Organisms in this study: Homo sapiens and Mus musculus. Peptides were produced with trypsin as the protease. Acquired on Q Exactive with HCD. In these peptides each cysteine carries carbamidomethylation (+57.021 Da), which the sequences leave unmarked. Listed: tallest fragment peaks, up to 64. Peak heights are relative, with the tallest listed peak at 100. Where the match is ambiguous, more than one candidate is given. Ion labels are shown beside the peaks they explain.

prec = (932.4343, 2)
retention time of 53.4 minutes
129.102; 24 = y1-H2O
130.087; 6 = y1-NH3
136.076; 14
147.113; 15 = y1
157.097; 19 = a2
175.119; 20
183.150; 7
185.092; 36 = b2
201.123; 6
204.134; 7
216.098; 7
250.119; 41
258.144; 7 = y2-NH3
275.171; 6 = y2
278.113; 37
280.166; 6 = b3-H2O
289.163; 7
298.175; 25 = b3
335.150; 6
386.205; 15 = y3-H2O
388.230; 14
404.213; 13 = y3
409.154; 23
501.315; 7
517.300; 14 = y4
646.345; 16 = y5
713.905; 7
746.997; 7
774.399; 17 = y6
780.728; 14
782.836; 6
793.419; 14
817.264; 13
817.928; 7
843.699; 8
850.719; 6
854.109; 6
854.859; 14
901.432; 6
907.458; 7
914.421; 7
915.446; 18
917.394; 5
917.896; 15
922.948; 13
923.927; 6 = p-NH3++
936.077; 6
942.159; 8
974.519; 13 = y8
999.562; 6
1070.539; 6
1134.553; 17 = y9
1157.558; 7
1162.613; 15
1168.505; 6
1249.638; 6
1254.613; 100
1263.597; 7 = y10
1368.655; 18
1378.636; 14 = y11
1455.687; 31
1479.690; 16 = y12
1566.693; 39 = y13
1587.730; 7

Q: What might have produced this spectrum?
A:
  SPISTDECSIQELEQK (confidence 0.99)
Looks chimeric with: NYMSNPSYNYEIVNR [z=2] - y1 175.119, b2 278.113, y2 289.163, y3 388.230, b3 409.154, y4 501.315, y6 793.419, y9 1157.558, y10 1254.613, y11 1368.655, y12 1455.687